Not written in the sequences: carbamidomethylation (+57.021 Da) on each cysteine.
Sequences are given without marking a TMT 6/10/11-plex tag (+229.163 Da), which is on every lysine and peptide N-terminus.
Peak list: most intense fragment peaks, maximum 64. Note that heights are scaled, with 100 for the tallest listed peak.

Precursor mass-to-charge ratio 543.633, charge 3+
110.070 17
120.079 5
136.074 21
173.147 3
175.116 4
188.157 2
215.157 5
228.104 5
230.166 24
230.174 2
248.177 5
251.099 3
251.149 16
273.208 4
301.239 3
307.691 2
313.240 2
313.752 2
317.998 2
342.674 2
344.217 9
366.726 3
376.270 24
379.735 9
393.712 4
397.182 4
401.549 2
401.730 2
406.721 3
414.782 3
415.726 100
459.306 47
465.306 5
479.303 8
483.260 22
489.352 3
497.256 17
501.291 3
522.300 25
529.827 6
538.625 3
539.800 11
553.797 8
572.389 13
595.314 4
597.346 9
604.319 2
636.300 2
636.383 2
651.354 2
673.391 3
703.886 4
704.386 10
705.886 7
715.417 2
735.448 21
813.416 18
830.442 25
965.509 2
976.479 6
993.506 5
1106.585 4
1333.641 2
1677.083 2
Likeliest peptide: RDLTDYLM(ox)K
Est. probability: 0.99
Elemental formula: C66[13C]8H123N15[15N]2O21S
Bond coverage: 7 of 8
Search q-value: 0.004
Measured neutral mass: 1627.877 Da
Termini: one end was not made by the enzyme
Peaks accounted for: 136.074: Y immonium; 230.166: cleaved tag; 251.149: b2++; 307.691: b3++; 376.270: y1+; 406.721: b5-H2O++; 415.726: b5++; 459.306: y2-CH4SO+; 497.256: b6++; 501.291: b2+; 522.300: parent-CH4SO+++; 553.797: b7++; 572.389: y3-CH4SO+; 597.346: b3-NH3+; 636.383: y3+; 715.417: b4+; 735.448: y4-CH4SO+; 813.416: b5-NH3+; 830.442: b5+; 965.509: a6+; 976.479: b6-NH3+; 993.506: b6+; 1106.585: b7+

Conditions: Sample origin: Mus musculus. Recorded for this sample: run type: fraction series; material: striatum; mixed conditions: vehicle + L-dopa and sitagliptin + L-dopa; fraction: fraction 09. The enzyme used for digestion was trypsin. The fragmentation method was HCD, and the measurements were made on Orbitrap Exploris 240.